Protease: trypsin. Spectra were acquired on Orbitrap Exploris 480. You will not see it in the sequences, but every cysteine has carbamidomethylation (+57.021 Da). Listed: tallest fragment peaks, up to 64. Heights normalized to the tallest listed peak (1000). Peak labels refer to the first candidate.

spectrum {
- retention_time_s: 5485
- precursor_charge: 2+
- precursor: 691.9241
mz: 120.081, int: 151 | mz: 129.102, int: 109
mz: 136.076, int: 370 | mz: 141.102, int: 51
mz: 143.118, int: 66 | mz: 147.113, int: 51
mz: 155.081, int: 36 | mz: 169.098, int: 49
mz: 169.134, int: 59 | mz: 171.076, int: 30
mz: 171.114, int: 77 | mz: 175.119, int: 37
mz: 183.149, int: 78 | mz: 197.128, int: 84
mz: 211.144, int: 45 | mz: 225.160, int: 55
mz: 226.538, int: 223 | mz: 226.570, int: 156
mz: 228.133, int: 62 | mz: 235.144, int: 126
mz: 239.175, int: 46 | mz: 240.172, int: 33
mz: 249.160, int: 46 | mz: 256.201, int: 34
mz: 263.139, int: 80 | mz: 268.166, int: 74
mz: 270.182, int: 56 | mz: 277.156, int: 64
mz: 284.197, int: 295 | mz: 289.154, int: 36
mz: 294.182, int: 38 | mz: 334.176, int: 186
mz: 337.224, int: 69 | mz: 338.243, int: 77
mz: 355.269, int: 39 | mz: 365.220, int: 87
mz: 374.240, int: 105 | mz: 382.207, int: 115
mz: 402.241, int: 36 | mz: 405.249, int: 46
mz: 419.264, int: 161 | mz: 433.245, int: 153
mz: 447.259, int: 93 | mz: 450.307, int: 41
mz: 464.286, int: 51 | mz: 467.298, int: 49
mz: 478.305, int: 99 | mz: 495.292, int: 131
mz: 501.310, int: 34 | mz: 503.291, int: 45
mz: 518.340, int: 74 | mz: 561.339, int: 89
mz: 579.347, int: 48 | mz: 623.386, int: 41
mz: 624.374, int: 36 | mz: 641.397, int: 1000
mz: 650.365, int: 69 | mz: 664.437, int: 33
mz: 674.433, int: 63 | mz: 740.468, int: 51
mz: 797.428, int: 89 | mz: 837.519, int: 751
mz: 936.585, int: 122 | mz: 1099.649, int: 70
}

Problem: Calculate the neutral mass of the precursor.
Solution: 1381.834 Da = 2 × (m/z − 1.00728).

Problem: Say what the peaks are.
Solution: 147.113 y1, 374.240 y3, 641.397 y6, 740.468 y7, 837.519 y8, 419.264 y8^2, 936.585 y9, 1099.649 y10, 171.114 b2, 284.197 b3, 447.259 b4, 129.102 y1-H2O, 624.374 y6-NH3, 143.118 a2, 256.201 a3, 155.081 internal PG, 169.134 internal VP-CO, 197.128 internal VP, 228.133 internal IN, 235.144 internal YV-CO, 249.160 internal IY-CO, 263.139 internal YV, 268.166 internal PGI, 277.156 internal IY, 294.182 internal PVP, 334.176 internal GIY, 382.207 internal PGIN, 433.245 internal GIYV, 464.286 internal PVPGI, 495.292 internal PGINI, 136.076 immonium Y

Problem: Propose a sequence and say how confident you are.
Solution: LGIYVPVPGINIK
Assignment confidence: confident, 99%
Competing matches: none found

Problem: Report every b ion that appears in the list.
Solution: b2, b3 and b4.

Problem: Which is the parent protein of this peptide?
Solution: Protein translocase subunit SecY (secY, H9UD77), residues 30 to 42.